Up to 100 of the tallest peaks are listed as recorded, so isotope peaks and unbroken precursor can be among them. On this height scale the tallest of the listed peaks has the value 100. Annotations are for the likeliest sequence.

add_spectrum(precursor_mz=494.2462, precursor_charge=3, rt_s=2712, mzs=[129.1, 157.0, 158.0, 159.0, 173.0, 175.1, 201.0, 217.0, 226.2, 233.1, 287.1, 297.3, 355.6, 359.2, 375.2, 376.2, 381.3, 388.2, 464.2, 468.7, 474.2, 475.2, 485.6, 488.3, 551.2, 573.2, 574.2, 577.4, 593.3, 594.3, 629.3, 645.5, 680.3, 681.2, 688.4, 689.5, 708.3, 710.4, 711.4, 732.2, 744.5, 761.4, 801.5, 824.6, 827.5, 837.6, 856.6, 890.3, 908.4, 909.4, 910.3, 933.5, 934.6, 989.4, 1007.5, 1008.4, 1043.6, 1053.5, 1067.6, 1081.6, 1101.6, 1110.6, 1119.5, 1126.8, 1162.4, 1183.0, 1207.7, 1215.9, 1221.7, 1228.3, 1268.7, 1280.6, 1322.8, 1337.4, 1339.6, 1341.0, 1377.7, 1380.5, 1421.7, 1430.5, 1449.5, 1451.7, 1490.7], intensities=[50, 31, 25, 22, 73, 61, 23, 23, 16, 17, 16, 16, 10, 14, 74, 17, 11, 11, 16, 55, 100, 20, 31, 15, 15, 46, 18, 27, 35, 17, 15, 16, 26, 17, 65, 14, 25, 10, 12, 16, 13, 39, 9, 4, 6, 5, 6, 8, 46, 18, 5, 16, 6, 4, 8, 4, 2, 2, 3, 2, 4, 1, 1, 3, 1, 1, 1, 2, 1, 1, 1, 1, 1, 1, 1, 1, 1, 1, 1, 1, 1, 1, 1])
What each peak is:
175.1	y1 +R
375.2	y3 +AE
474.2	y4 +V
573.2	y5 +V
688.4	y6 +D
801.5	y7 +L
464.2	b4
233.1	b4(2+)
551.2	b5 +S
680.3	b6 +E
908.4	b8 +LD
1007.5	b9 +V
226.2	b2-H2O
388.2	b7-H2O(2+)
890.3	b8-H2O
989.4	b9-H2O
287.1	y2-NH3 or y5(2+)
488.3	p-H2O(3+)
376.2	y3 isotope
475.2	y4 isotope
574.2	y5 isotope
689.5	y6 isotope
909.4	b8 isotope
1008.4	b9 isotope
Putative peptide: DKGYSELDVVAER (prob. 0.98)
Molecular formula: C63H101N17O24; Calculated mass: 1479.7205 Da; Precursor error: -2.5 ppm; Matched intensity: 48%

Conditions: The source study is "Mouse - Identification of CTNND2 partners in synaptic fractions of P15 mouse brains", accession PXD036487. The sample comes from Mus musculus. The sample: strain: Swiss; material: brain synaptic membrane fraction; time: postnatal day 15. Digestion protease: trypsin. Instrument: Orbitrap Fusion (fragmentation by HCD). Fragment tolerance: 0.5 m/z.